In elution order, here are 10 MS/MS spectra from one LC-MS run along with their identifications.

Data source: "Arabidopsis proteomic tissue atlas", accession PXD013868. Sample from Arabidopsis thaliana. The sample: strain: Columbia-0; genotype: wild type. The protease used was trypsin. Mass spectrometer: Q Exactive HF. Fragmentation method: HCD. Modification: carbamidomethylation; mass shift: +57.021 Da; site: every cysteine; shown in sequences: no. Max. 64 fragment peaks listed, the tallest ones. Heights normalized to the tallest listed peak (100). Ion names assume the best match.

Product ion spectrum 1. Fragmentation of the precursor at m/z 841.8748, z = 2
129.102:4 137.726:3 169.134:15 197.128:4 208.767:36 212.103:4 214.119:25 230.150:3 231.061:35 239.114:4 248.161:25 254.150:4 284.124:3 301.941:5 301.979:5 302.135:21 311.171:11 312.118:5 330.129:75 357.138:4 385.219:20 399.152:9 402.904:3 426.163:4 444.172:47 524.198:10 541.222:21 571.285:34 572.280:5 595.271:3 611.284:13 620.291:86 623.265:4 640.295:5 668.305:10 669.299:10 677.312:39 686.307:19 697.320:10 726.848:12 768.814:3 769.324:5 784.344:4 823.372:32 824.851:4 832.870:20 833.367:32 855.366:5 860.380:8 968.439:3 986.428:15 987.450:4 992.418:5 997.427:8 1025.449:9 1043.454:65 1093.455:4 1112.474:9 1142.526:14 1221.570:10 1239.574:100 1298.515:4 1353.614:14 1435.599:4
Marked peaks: 248.16: y2, 385.22: y3, 571.29: y5, 686.31: y6, 823.37: y7, 986.43: y8, 1043.45: y9, 1142.53: y10, 1239.57: y11, 620.29: y11 2+, 1353.61: y12, 677.31: y12 2+, 726.85: y13 2+, 231.06: b2, 330.13: b3, 444.17: b4, 541.22: b5, 640.30: b6, 697.32: b7, 860.38: b8, 997.43: b9, 1112.47: b10, 1298.52: b12, 1435.60: b13, 768.81: b14 2+, 129.10: y1-H2O, 230.15: y2-H2O, 668.31: y6-H2O, 968.44: y8-H2O, 1025.45: y9-H2O, 1221.57: y11-H2O, 611.28: y11-H2O 2+, 312.12: b3-H2O, 426.16: b4-H2O, 524.20: b5-NH3, 623.27: b6-NH3, 302.14: a3, 832.87: parent-H2O 2+, 833.37: parent-NH3 2+, 169.13: PV-CO internal, 197.13: PV internal, 212.10: NP internal, 214.12: VN internal, 239.11: HT internal, 254.15: PVG internal, 311.17: VNP internal, 669.30: PVGYHD internal
Matches:
  DDVNPVGYHDGEHTK | 99%
Formula: C71H103N21O27

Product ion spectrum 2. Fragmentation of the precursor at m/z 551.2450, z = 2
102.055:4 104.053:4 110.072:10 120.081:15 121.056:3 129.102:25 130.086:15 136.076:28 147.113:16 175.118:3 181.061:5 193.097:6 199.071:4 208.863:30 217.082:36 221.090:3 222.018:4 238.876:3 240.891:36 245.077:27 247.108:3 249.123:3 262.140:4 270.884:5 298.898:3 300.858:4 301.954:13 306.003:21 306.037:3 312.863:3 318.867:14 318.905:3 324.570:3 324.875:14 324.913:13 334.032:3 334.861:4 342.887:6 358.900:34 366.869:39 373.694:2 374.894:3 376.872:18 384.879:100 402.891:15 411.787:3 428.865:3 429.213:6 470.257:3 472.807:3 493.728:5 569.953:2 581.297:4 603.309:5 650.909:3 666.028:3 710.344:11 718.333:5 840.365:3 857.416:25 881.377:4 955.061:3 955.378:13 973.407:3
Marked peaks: 147.11: y1, 262.14: y2, 581.30: y4, 710.34: y5, 857.42: y6, 429.21: y6 2+, 493.73: y7 2+, 245.08: b2, 955.38: b7, 129.10: y1-H2O, 130.09: y1-NH3, 217.08: a2, 102.06: imm E, 120.08: imm F, 136.08: imm Y
Matches:
  DEFERYDK | 99%
Formula: C48H68N12O18

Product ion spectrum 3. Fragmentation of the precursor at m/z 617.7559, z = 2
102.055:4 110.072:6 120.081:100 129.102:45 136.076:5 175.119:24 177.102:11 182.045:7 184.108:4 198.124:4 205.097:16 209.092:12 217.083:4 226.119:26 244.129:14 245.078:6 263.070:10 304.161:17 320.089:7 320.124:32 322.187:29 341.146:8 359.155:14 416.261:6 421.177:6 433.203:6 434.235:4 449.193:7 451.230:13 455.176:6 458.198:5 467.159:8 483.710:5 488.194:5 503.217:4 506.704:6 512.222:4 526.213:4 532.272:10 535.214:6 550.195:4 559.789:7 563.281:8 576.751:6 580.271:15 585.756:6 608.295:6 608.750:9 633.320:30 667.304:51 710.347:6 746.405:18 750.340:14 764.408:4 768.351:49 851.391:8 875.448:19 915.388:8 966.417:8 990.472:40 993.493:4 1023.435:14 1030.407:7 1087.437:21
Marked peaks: 175.12: y1, 322.19: y2, 451.23: y3, 580.27: y4, 667.30: y5, 768.35: y6, 915.39: y7, 458.20: y7 2+, 1030.41: y8, 1087.44: y9, 205.10: b2, 320.12: b3, 467.16: b4, 750.34: y6-H2O, 851.39: y7-CH4SO, 449.19: y7-H2O 2+, 966.42: y8-CH4SO, 506.70: y8-H2O 2+, 1023.44: y9-CH4SO, 535.21: y9-H2O 2+, 550.20: b5-H2O, 177.10: a2, 585.76: parent-CH4SO 2+, 608.75: parent-H2O 2+, 217.08: SE internal, 263.07: DM(ox) internal, 320.09: GDM(ox) internal, 102.06: imm E, 120.08: imm F
Matches:
  FGDM(ox)TSEEFR | 99%
Formula: C52H75N13O20S

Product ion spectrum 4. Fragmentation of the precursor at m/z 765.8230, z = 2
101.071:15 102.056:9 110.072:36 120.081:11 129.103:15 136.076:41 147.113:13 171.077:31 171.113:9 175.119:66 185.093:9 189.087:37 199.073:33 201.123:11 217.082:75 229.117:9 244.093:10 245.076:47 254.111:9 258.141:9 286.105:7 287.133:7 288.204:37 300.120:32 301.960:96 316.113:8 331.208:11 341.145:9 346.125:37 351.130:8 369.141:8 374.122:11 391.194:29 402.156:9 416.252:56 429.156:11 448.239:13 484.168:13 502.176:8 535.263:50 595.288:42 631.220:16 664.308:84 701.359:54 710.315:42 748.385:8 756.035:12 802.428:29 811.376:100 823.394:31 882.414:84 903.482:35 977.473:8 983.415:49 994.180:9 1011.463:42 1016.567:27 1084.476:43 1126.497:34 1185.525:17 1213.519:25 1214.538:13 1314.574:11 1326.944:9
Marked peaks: 175.12: y1, 288.20: y2, 448.24: y3, 535.26: y4, 664.31: y5, 811.38: y6, 882.41: y7, 1011.46: y8, 1126.50: y9, 1213.52: y10, 1314.57: y11, 217.08: b2, 199.07: b2-H2O, 300.12: b3-H2O, 502.18: b5-H2O, 631.22: b6-H2O, 102.06: a1, 189.09: a2, 245.08: DE internal, 316.11: DEA internal, 120.08: imm F
Matches:
  ESTSDEAFESCLR | 99%
Formula: C61H95N17O27S

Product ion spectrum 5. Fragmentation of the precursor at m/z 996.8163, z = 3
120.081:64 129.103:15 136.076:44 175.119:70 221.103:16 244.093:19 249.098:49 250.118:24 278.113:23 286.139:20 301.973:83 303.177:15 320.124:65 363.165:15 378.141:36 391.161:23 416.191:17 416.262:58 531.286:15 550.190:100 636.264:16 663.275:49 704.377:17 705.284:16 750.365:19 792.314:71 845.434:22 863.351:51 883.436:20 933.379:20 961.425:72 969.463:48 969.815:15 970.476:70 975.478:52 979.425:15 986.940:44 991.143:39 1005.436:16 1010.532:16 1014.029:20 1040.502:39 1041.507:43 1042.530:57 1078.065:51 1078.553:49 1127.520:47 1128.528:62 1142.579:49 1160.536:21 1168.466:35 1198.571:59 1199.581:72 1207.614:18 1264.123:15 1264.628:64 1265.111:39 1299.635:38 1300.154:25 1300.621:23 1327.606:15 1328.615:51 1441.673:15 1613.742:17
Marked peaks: 175.12: y1, 845.43: y14 2+, 1014.03: y17 2+, 1042.53: y18 2+, 1078.07: y19 2+, 1142.58: y20 2+, 1264.12: y22 2+, 1299.64: y23 2+, 320.12: b3, 391.16: b4, 705.28: b7, 1198.57: y21-NH3 2+, 1168.47: b12-H2O, 363.17: a4, 975.48: parent-CH4SO 3+, 991.14: parent-NH3 3+, 244.09: GDA internal, 120.08: imm F
Matches:
  FGDAANEEAGSHLTM(ox)VSTEEILLERPR | 90%
Formula: C126H202N36O46S

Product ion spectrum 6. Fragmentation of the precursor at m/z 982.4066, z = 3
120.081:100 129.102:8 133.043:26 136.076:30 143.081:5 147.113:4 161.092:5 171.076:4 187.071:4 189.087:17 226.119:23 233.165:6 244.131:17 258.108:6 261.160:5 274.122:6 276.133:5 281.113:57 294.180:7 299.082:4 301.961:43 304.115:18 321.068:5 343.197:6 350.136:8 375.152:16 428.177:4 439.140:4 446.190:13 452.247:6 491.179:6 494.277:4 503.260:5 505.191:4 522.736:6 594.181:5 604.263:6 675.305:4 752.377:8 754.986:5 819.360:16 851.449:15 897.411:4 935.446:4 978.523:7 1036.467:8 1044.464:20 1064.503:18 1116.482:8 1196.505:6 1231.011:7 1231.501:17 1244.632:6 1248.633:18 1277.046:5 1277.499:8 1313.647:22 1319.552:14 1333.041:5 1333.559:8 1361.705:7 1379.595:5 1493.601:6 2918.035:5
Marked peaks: 281.11: y2, 189.09: b2, 304.12: b3, 375.15: b4, 446.19: b5, 1036.47: b20 2+, 1116.48: b21 2+, 1196.51: b22 2+, 171.08: b2-H2O, 428.18: b5-H2O, 161.09: a2, 258.11: DAA internal, 274.12: AAM internal, 594.18: CCCL internal, 120.08: imm F, 133.04: imm C(cam)
Matches:
  STDAAAMDGHCLFDKPTGPVCCCLFD | 90%
Formula: C122H185N33O42S5 | Protein match: Putative defensin-like protein 274 (At5g60615, Q2V2W7)

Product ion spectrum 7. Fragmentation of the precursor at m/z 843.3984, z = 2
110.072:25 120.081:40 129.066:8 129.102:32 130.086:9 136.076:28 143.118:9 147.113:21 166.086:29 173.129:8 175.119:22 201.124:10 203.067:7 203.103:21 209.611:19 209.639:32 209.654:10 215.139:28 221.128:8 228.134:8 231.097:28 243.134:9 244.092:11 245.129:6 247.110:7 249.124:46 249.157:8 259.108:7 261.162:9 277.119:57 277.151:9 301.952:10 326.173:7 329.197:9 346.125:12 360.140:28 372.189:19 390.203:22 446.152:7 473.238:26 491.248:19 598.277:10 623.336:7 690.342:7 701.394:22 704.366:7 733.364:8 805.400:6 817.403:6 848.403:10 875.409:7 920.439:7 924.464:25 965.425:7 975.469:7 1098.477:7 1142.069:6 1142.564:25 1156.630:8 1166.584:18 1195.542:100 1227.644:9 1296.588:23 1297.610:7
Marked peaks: 175.12: y1, 733.36: y6, 1098.48: y9, 1195.54: y10, 598.28: y10 2+, 1296.59: y11, 277.12: b2, 390.20: b3, 491.25: b4, 259.11: b2-H2O, 372.19: b3-H2O, 473.24: b4-H2O, 249.12: a2, 203.07: SD internal, 215.14: LT internal, 120.08: imm F, 136.08: imm Y
Matches:
  EFLTPSDYADVLCR | 90%
Formula: C74H112N18O25S

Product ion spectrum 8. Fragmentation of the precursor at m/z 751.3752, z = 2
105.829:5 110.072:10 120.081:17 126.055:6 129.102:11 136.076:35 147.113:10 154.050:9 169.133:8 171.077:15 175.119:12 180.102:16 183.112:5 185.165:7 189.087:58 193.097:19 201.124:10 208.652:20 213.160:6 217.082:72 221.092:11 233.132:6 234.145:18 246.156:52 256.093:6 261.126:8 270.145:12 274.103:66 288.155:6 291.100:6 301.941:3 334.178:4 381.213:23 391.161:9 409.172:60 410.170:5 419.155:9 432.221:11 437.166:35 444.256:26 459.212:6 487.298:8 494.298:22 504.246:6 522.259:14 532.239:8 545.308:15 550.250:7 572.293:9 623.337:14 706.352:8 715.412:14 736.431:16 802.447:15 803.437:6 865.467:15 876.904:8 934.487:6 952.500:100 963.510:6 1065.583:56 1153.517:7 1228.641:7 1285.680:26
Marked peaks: 147.11: y1, 234.15: y2, 381.21: y3, 494.30: y4, 623.34: y5, 736.43: y6, 865.47: y7, 952.50: y8, 1065.58: y9, 1228.64: y10, 1285.68: y11, 217.08: b2, 274.10: b3, 437.17: b4, 550.25: b5, 129.10: y1-H2O, 934.49: y8-H2O, 256.09: b3-H2O, 419.16: b4-H2O, 532.24: b5-H2O, 189.09: a2, 409.17: a4, 522.26: a5, 183.11: IS-H2O internal, 193.10: GY-CO internal, 201.12: IS internal, 221.09: GY internal, 334.18: GYI internal, 459.21: SELE internal, 120.08: imm F, 136.08: imm Y
Matches:
  SEGYISELELFSK | 99%
Formula: C68H104N14O24

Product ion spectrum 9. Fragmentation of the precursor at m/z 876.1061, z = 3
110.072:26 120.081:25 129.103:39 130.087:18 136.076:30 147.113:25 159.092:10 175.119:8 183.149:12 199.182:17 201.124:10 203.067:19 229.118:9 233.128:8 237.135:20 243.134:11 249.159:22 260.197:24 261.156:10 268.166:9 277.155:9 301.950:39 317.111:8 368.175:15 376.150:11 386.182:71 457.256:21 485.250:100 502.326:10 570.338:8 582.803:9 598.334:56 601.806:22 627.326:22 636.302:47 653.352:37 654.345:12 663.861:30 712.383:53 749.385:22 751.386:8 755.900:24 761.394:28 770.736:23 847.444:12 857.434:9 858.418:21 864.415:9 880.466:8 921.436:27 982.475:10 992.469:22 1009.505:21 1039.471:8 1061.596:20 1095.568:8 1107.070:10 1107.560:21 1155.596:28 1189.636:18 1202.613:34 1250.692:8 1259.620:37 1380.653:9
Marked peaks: 175.12: y1, 653.35: y5, 880.47: y7, 1009.51: y8, 1250.69: y10, 1107.07: y18 2+, 1155.60: y19 2+, 770.74: y19 3+, 203.07: b2, 317.11: b3, 636.30: y5-NH3, 749.39: y6-NH3, 992.47: y8-NH3, 376.15: PYD internal, 120.08: imm F, 136.08: imm Y, 159.09: imm W
Matches:
  SDNPYDAADKWLLKENLPFAYR | 90%
Formula: C121H176N30O36

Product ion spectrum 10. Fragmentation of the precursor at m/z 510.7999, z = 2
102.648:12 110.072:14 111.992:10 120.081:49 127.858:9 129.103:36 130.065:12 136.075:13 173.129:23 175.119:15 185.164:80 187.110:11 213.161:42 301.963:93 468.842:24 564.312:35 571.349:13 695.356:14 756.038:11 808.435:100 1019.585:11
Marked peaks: 175.12: y1, 564.31: y4, 695.36: y5, 808.44: y6, 213.16: b2, 185.16: a2, 120.08: imm F
Matches:
  IVLMFLER | 99%
Formula: C48H81N11O11S